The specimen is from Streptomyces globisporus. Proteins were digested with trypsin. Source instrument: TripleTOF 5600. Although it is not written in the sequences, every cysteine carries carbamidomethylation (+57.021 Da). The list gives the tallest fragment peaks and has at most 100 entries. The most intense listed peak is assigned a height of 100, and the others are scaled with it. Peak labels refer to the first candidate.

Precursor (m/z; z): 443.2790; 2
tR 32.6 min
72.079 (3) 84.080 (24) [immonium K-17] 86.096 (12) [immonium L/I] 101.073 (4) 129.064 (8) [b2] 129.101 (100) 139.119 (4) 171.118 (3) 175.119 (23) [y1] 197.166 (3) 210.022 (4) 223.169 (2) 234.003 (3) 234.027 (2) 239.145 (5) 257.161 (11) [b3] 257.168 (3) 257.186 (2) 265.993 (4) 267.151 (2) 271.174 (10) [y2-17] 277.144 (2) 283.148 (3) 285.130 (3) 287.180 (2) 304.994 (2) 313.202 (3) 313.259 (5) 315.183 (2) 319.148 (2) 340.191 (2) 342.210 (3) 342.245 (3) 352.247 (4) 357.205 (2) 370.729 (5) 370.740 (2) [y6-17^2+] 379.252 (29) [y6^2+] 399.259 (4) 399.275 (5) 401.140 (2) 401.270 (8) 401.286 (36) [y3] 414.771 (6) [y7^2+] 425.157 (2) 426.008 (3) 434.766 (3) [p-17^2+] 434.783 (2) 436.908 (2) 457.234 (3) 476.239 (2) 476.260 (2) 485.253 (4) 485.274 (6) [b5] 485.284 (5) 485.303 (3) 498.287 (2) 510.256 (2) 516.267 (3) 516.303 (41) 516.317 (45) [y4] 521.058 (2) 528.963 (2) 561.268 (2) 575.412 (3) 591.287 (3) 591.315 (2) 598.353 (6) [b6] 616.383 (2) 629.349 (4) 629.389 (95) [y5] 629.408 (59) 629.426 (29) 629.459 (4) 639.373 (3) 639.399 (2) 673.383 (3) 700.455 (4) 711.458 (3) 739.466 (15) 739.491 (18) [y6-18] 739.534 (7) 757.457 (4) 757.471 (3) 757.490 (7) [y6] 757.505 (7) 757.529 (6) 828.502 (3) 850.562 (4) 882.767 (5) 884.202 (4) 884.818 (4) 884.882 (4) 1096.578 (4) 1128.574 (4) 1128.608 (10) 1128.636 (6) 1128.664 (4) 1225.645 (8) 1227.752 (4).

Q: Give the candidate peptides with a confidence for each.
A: GAKIDILR
Match confidence: 99%
Could also be: n/a

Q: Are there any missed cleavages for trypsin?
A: 1 skipped, after K3.